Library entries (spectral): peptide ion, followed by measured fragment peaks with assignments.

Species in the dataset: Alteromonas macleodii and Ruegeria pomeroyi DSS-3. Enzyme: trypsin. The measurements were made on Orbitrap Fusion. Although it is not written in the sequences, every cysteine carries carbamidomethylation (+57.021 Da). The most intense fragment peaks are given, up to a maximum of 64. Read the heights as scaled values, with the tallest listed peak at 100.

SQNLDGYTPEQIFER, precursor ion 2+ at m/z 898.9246
171.112 2
175.118 28 y1
181.061 12
197.128 3
198.087 2 b2-H2O
199.071 11 b2-NH3
200.139 16 int. NL-CO
215.138 3
216.097 85 b2
217.136 15
228.134 16 int. NL
242.149 7 int. QI
243.108 6 int. QN
244.164 6
245.131 10
265.118 3 int. YT
284.123 8
286.139 6 int. LDG
295.103 2
300.154 2
304.161 6 y2
313.113 15 b3-NH3
330.140 47 b3
339.165 3
343.160 6 int. NLD
355.161 10 int. PEQ
398.205 3
415.227 9 a4
426.198 5 b4-NH3
431.195 6
443.226 7 b4
451.229 24 y3
468.243 5 int. PEQI
478.192 5
523.214 3
541.226 7 b5-NH3
564.311 9 y4
690.354 3
692.369 15 y5
777.381 6
778.340 6 b7
821.405 3 y6
844.343 3
856.398 3
901.448 3 y7-NH3
910.441 2
918.466 100 y7
940.557 8
975.482 10
1019.512 63 y8
1107.495 3
1128.512 3
1182.577 21 y9
1212.694 9
1239.598 71 y10
1336.618 7 y11-H2O
1342.705 9
1353.749 3
1354.623 69 y11
1413.737 3
1467.703 19 y12
1514.770 3
1564.741 5
1581.752 15 y13
Assignment confidence: 0.99

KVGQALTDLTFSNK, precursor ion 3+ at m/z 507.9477
155.118 10
157.133 9 int. AL-CO
171.077 7
175.119 17
183.113 7
183.149 8
185.128 8 int. AL
186.087 16 int. GQ
187.144 10 int. LT-CO
189.087 8 int. TD-CO
197.128 8 int. LT-H2O
199.071 6 int. TD-H2O
201.123 23 int. DL-CO
209.091 8
215.138 13 int. LT
217.081 24 int. TD
221.128 25 int. TF-CO
226.118 22
228.170 6 b2
229.117 8 int. DL
242.647 6 b5++
244.129 13 y2-NH3
249.123 16 int. TF
257.124 26 int. GQA
261.156 37 y2
262.153 6
285.155 10 int. VGQ
285.191 8 b3
312.154 13 int. LTD-H2O
313.150 13
330.168 14 int. LTD
331.163 11 y3-NH3
340.197 7
348.187 77 y3
349.712 8 b7++
356.192 17 int. VGQA
370.209 12 int. GQAL
396.225 15 b4-NH3
398.223 7 b8-H2O++
413.202 7
413.250 17 b4
416.260 6
431.217 7
456.292 16 a5
466.285 7
467.260 15 b5-NH3
477.244 8 y4-H2O
484.287 89 b5
495.255 75 y4
569.378 11 a6
578.295 7 y5-H2O
596.303 100 y5
597.373 28 b6
598.389 8
691.379 6 y6-H2O
698.417 7 b7
709.387 30 y6
795.435 10 b8-H2O
806.401 7 y7-H2O
813.444 59 b8
824.414 32 y7
907.447 12 y8-H2O
925.460 29 y8
927.505 6
Assignment confidence: 0.99